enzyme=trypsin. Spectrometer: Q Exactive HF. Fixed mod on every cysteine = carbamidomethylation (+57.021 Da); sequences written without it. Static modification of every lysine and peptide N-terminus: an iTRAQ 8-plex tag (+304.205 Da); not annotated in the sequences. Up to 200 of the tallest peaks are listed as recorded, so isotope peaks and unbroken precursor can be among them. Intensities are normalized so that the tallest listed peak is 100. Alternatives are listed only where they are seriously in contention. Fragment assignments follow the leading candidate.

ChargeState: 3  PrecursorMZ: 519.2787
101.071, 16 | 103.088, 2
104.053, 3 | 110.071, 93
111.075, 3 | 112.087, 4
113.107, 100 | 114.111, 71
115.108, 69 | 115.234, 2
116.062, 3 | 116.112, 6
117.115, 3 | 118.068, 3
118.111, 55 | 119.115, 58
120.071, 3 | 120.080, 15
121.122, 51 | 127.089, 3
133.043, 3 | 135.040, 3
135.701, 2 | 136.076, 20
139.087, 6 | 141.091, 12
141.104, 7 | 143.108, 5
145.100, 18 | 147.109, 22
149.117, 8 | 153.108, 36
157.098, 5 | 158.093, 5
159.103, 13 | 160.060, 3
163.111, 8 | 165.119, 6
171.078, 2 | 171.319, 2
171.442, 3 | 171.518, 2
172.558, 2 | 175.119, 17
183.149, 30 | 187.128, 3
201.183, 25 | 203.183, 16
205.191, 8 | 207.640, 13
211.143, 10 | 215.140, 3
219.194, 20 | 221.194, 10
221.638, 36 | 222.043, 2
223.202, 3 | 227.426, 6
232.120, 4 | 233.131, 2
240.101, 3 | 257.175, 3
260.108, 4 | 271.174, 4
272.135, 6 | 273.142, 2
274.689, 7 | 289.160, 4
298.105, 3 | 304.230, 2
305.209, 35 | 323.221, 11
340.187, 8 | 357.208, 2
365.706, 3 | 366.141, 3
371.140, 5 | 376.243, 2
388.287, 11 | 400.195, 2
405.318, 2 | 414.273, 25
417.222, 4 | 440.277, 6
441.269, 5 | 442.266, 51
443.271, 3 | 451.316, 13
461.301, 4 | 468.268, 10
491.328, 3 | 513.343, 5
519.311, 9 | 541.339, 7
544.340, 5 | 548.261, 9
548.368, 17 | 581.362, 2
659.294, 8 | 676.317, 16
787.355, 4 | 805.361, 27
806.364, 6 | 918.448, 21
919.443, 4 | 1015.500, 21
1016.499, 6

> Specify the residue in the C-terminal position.
The residue is arginine (R).

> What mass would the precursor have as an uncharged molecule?
Taking the proton mass 1.00728 off the m/z and then multiplying by 3 gives 1554.814 Da.

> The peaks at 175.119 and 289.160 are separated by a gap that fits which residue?
Gap 114.041: asparagine (N), residue mass 114.043.

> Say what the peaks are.
| m/z | ion |
|---|---|
| 175.119 | y1 |
| 289.160 | y2 |
| 417.222 | y3 |
| 548.261 | y4 |
| 676.317 | y5 |
| 805.361 | y6 |
| 918.448 | y7 |
| 1015.500 | y8 |
| 442.266 | b1 |
| 221.638 | b1²⁺ |
| 541.339 | b2 |
| 271.174 | b2²⁺ |
| 376.243 | b4²⁺ |
| 158.093 | y1-NH3 |
| 272.135 | y2-NH3 |
| 400.195 | y3-NH3 |
| 659.294 | y5-NH3 |
| 787.355 | y6-H2O |
| 414.273 | a1 |
| 513.343 | a2 |
| 183.149 | int PL-CO |
| 211.143 | int PL |
| 260.108 | int QM |
| 340.187 | int PLE |
| 101.071 | Q immonium |
| 104.053 | M immonium |
| 110.071 | H immonium |
| 112.087 | R-NH3 immonium |
| 113.107 | tag reporter |
| 114.111 | tag reporter |
| 115.108 | tag reporter |
| 116.112 | tag reporter |
| 117.115 | tag reporter |
| 118.111 | tag reporter |
| 119.115 | tag reporter |
| 121.122 | tag reporter |
| 111.075 | H immonium 13C |
| 443.271 | b1 13C |
| 806.364 | y6 13C |
| 1016.499 | y8 13C |

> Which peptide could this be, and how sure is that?
1) HVPLEQMQNR (prob. 99%)

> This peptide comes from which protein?
Aminoacyl tRNA synthetase complex interacting multifunctional protein 1 (AIMP1, A0A452F8F4), residues 236 to 245.

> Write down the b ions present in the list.
b1, b2 and b4.

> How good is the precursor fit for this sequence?
With a calculated m/z of 519.2821, the error comes to -6.5 ppm.